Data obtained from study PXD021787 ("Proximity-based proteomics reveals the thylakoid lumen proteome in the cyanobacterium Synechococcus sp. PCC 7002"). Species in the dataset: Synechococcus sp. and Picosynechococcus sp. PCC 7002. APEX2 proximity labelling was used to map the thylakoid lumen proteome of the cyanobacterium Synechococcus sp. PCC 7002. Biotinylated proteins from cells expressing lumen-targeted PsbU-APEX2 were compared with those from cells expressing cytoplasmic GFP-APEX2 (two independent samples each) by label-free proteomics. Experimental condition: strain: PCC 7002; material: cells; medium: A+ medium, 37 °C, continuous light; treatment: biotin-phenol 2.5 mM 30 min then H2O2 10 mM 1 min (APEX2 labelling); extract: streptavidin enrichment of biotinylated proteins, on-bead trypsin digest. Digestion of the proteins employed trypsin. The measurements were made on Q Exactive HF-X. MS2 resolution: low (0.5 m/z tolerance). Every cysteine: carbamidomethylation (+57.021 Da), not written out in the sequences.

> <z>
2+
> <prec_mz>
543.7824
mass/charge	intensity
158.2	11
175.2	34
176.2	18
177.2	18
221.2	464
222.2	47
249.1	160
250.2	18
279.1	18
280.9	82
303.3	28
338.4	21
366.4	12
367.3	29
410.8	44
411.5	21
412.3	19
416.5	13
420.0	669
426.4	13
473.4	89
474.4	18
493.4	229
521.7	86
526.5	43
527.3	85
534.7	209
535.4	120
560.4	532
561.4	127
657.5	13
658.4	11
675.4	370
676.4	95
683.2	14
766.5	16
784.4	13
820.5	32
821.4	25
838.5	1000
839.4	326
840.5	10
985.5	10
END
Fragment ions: y1 (175.2), y2 (303.3), y4 (473.4), y5 (560.4), y5++ (280.9), y6 (675.4), y6++ (338.4), y7 (838.5), y7++ (420.0), y8++ (493.4), b2 (249.1), b4 (527.3), b7 (784.4), y7-H2O (820.5), y7-H2O++ (410.8), a2 (221.2), p-H2O++ (534.7), y4 iso1 (474.4), y5 iso1 (561.4), y6 iso1 (676.4), y7 iso1 (839.4)
Best hit: TFYDSGLKR
How sure: almost certain
PTMs: none
Bonds covered: 7 of 8
Protein: Phycobiliprotein ApcE (apcE, O68973)
Precursor neutral mass: 1085.550 Da
Order not shown by the fragments: G6-L7